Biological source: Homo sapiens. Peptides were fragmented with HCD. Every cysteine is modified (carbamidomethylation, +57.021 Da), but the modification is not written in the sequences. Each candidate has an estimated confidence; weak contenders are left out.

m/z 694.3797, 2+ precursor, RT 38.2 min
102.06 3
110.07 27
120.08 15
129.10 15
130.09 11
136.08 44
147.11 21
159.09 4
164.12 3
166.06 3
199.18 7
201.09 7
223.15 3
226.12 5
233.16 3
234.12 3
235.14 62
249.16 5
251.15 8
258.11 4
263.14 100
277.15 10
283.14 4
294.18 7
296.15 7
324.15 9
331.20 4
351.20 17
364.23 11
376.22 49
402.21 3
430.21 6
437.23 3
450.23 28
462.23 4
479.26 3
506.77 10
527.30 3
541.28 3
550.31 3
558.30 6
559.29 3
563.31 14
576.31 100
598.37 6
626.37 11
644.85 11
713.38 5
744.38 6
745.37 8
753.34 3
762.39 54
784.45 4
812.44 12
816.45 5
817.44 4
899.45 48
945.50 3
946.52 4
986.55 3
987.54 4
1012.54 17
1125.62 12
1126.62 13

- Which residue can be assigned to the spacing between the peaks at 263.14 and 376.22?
  Spacing 113.08 -> leucine or isoleucine (L/I), residue mass 113.08.

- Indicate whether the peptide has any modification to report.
  No modifications to list.

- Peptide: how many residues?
  The peptide has 11 residues.

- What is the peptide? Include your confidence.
  VYLIHWPQGFK [0.99]

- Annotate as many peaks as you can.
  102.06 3 ?
110.07 27 H immonium
120.08 15 F immonium
129.10 15 y1-H2O
130.09 11 y1-NH3
136.08 44 Y immonium
147.11 21 y1
159.09 4 W immonium
164.12 3 ?
166.06 3 ?
199.18 7 ?
201.09 7 ?
223.15 3 IH-CO internal
226.12 5 PQ internal
233.16 3 ?
234.12 3 ?
235.14 62 a2
249.16 5 ?
251.15 8 IH internal
258.11 4 ?
263.14 100 b2
277.15 10 y2-NH3
283.14 4 PQG internal
294.18 7 y2
296.15 7 HW-CO internal
324.15 9 HW internal
331.20 4 ?
351.20 17 y3
364.23 11 LIH internal
376.22 49 b3
402.21 3 ?
430.21 6 PQGF internal
437.23 3 IHW internal
450.23 28 y7²⁺
462.23 4 y4-NH3
479.26 3 y4
506.77 10 y8²⁺
527.30 3 YLIH internal
541.28 3 ?
550.31 3 LIHW internal
558.30 6 ?
559.29 3 ?
563.31 14 y9²⁺
576.31 100 y5
598.37 6 a5
626.37 11 b5
644.85 11 y10²⁺
713.38 5 ?
744.38 6 ?
745.37 8 y6-NH3
753.34 3 ?
762.39 54 y6
784.45 4 a6
812.44 12 b6
816.45 5 ?
817.44 4 ?
899.45 48 y7
945.50 3 ?
946.52 4 ?
986.55 3 ?
987.54 4 ?
1012.54 17 y8
1125.62 12 y9
1126.62 13 y9 M+1

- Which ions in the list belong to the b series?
  b2, b3, b5 and b6.

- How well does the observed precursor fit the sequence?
  The calculated value is m/z 694.3797, and the resulting error is 0.0 ppm.

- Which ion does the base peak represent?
  The m/z 576.31 peak is y5, meaning the last 5 residues (PQGFK), charge 1+.

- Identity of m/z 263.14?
  Assignment for m/z 263.14: b2, i.e. the first 2 residues (VY), charge 1+.